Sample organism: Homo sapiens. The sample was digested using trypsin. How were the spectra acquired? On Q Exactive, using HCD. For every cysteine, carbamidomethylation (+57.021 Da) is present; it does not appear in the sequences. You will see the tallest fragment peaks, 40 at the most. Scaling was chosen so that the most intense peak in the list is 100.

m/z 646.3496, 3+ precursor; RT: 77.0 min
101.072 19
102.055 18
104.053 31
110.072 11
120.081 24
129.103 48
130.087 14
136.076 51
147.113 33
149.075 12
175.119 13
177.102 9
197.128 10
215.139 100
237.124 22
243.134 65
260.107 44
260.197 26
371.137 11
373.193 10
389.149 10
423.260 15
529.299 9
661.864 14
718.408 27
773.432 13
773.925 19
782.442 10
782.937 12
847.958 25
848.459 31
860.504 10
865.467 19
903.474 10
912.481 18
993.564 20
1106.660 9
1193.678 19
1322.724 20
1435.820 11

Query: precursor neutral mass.
Take the m/z, subtract 1.00728, multiply what remains by 3, and you get 1936.027 Da.

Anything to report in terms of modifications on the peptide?
No, none to report.

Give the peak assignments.
y1 +K at 147.113, y2 +L at 260.197, y3 +Y at 423.260, y7 at 865.467, y8 +K at 993.564, y9 +L at 1106.660, y10 +S at 1193.678, y11 +E at 1322.724, y11(2+) at 661.864, y12 +I at 1435.820, y12(2+) at 718.408, y13(2+) +Q at 782.442, y14(2+) +M at 847.958, y15(2+) +E at 912.481, b2 +LE at 243.134, y1-18 at 129.103, y1-17 at 130.087, y13-18(2+) at 773.432, y13-17(2+) at 773.925, y15-18(2+) at 903.474, a2 at 215.139, int MQ at 260.107, int EMQ-18 at 371.137, int MQI at 373.193, int EMQ at 389.149, Q immonium at 101.072, E immonium at 102.055, M immonium at 104.053, Y immonium at 136.076, y13(2+) 13C at 782.937, y14(2+) 13C at 848.459

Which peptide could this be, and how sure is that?
LEMQIESLKEELAYLK (prob. 0.99)

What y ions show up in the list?
y1, y2, y3, y7, y8, y9, y10, y11, y12, y13, y14 and y15.

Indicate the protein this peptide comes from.
Keratin, type I cytoskeletal 14 (KRT14, P02533), residues 235 to 250.